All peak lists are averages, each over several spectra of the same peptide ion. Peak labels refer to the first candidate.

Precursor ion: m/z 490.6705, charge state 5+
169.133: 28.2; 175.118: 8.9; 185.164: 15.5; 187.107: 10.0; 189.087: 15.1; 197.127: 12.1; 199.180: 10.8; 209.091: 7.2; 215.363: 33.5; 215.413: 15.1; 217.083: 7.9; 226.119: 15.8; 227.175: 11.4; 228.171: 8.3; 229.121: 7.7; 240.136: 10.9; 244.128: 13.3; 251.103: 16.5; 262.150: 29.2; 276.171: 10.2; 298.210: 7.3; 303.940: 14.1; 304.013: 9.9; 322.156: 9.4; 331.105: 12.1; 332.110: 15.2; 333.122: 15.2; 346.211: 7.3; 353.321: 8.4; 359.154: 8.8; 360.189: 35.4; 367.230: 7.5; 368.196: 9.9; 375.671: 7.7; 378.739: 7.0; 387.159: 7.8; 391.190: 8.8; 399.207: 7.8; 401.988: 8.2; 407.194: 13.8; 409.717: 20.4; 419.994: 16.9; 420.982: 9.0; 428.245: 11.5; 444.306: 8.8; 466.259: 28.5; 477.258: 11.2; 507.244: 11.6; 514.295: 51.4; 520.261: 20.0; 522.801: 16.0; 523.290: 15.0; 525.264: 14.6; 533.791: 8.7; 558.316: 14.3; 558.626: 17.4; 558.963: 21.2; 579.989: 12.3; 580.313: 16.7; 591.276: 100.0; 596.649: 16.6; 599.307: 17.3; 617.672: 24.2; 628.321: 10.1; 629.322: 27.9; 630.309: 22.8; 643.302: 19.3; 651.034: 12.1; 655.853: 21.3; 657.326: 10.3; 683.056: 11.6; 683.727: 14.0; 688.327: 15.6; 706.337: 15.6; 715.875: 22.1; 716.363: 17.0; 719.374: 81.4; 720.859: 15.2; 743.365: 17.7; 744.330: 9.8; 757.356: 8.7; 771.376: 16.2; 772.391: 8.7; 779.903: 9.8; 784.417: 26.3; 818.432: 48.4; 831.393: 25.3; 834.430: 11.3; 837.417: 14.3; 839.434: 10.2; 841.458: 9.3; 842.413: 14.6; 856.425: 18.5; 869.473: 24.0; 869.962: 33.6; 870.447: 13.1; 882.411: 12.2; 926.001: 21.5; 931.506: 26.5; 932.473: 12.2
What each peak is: 175.118 -> y1 +R; 444.306 -> y3 +RI; 839.434 -> y6 +HEE; 533.791 -> y8 2+ +VQ; 655.853 -> y10 2+ +LM; 784.417 -> y12 2+ +KE; 523.290 -> y12 3+; 869.473 -> y14 2+ +GL; 579.989 -> y14 3+; 926.001 -> y15 2+ +I; 617.672 -> y15 3+; 683.056 -> y17 3+ +PV; 187.107 -> b2 +SV; 599.307 -> b6; 525.264 -> y8-NH3 2+; 580.313 -> y14 3+ isotope; 869.962 -> y14 2+ isotope
Best candidate: SVDTPVIGLKELMVQHEERIR (0.90)
Elemental formula: C106H181N31O33S
Intensity explained: 17%
Cleavages seen: 10 of 20
From protein: Cytochrome bd-I ubiquinol oxidase subunit 1 (cydA, P0ABJ9)
Residues: 299-319

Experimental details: This one is from Escherichia coli. Fragmentation by HCD.